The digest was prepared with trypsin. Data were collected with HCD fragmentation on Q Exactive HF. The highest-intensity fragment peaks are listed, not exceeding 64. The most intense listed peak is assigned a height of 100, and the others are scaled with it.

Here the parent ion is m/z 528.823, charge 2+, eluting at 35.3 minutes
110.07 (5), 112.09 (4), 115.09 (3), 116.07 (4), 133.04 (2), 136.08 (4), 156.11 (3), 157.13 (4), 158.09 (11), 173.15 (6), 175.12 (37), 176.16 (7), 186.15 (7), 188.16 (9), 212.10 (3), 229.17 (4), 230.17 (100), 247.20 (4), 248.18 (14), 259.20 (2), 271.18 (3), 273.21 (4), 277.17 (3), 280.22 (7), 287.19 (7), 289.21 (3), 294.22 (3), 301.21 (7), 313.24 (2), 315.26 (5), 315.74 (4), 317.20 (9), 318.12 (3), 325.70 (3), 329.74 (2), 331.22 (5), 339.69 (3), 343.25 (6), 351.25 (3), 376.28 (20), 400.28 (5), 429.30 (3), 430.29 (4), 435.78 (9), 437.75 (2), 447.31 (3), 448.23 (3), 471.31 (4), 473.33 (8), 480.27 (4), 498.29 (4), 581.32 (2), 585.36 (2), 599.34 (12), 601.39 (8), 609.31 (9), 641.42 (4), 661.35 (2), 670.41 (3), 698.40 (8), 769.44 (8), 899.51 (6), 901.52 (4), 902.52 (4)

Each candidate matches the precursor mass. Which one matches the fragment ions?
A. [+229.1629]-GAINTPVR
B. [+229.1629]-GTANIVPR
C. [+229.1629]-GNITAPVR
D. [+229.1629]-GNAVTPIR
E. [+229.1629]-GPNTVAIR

Candidate E: [+229.1629]-GPNTVAIR. Count the b and y ions that match: 4 for A, 2 for B, 2 for C, 3 for D and 6 for E.

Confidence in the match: near certain, 98%
What each peak is: 175.12 (y1), 287.19 (b1), 498.29 (b3), 599.34 (b4), 698.40 (b5), 769.44 (b6), 158.09 (y1-NH3), 271.18 (y2-NH3), 581.32 (b4-H2O), 259.20 (a1), 670.41 (a5), 112.09 (immonium R-NH3), 230.17 (whole tag)